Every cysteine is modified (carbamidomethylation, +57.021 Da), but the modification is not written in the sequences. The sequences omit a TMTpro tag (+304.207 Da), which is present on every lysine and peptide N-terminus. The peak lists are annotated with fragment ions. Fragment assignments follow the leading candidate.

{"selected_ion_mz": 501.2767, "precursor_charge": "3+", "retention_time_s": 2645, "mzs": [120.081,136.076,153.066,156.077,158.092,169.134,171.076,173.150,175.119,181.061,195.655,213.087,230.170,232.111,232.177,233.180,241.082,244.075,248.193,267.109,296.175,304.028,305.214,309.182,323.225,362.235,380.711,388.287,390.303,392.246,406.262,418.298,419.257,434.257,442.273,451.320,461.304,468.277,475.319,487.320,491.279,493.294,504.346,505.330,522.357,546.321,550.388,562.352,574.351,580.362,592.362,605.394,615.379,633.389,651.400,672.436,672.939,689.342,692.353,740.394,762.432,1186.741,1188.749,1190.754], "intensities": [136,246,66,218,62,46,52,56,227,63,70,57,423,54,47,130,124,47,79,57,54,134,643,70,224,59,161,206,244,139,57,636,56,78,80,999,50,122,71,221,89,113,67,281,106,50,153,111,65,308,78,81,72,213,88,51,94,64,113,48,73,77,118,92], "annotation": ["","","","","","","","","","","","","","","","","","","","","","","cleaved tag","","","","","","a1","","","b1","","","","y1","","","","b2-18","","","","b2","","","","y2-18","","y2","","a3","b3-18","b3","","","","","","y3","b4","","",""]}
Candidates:
  LSQECEK (99%)
Modifications: only the fixed ones
Formula: C51[13C]14H110N12[15N]4O21S
Calculated mass: 1500.8103 Da
Explained intensity: 43%
Bonds covered: 6 of 6
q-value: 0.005
Source protein: Heat shock 70 kDa protein 4 (Hspa4, O88600)
Location: 266-272
Organism: Rattus norvegicus
Observed mass: 1500.808 Da
Order taken from the database: none

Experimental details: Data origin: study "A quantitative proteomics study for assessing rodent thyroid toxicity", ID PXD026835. Sample species: Rattus norvegicus. Sample details: strain: Wistar (RjHan:WI), male; material: liver; fraction: 2. The protease used was trypsin. Instrument: Q Exactive HF, HCD.